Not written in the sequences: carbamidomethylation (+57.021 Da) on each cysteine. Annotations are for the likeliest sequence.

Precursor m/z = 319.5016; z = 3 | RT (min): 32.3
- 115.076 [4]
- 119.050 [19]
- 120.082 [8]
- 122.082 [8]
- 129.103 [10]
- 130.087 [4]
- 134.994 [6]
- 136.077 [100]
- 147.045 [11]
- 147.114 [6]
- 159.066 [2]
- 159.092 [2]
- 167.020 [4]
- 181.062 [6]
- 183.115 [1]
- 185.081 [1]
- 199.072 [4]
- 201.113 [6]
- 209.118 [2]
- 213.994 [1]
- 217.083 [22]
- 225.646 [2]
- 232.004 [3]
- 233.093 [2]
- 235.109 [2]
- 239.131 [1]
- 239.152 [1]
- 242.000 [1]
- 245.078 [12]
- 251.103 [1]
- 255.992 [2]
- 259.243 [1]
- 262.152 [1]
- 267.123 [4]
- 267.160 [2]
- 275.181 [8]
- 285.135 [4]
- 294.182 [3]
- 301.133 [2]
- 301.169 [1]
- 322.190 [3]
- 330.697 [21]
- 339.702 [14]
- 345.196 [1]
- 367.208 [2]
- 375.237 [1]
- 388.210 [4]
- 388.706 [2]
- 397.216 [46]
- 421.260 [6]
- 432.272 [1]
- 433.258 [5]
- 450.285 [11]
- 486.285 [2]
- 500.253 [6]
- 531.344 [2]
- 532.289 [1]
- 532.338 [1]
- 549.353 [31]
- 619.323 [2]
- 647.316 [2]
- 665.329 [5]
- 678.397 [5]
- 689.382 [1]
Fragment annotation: {"120.082": "immonium F", "129.103": "y1-H2O", "130.087": "y1-NH3", "136.077": "immonium Y", "147.114": "y1", "217.083": "internal N[Deamidated]E-CO", "225.646": "y3++", "245.078": "internal N[Deamidated]E", "251.103": "a2", "275.181": "y4++", "330.697": "y5-H2O++", "339.702": "y5++", "388.210": "y6-H2O++", "388.706": "y6-NH3++", "397.216": "y6++", "432.272": "y3-H2O", "433.258": "y3-NH3", "450.285": "y3", "531.344": "y4-H2O", "532.289": "internal EVFR", "549.353": "y4", "678.397": "y5"}
Ranked matches:
  YN[Deamidated]EVFRK	secure
Chemical formula: C44H65N11O13; Theoretical neutral mass: 955.4763 Da; Explained intensity: 69%; Bond coverage: 5 of 6; Observed mass: 955.483 Da

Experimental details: Taxonomy: Homo sapiens. The fragments were produced by HCD.